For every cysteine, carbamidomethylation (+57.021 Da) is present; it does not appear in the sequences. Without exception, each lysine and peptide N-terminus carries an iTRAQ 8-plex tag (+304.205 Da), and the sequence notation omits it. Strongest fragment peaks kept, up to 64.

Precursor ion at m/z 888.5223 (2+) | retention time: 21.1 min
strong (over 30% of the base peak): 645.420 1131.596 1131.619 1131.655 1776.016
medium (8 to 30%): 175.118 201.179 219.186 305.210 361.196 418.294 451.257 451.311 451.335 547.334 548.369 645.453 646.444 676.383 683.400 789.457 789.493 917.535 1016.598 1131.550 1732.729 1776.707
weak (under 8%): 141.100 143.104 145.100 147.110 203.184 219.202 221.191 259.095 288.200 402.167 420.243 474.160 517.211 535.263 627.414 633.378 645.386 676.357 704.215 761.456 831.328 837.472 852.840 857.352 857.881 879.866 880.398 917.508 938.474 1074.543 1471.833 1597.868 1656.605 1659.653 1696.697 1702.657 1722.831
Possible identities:
- IEEIQVDPPK - 65%
- LEEIQVDPPK - 35%
Leucine and isoleucine cannot be told apart here.
Ions assigned for the leading candidate: 305.21: cleaved tag; 418.29: b1; 451.31: y1; 547.33: b2; 548.37: y2; 627.41: y3-H2O; 645.42: y3; 676.38: b3; 789.46: b4; 917.54: b5; 1016.60: b6; 1131.62: b7

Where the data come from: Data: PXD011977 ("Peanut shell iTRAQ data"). The sample originates from Arachis hypogaea. The sample: run type: fraction series; material: shell; extract: high-pH reversed-phase peptide fraction; itraq channels: mixed treatment conditions. The protease used was trypsin. Data were collected on TripleTOF 5600.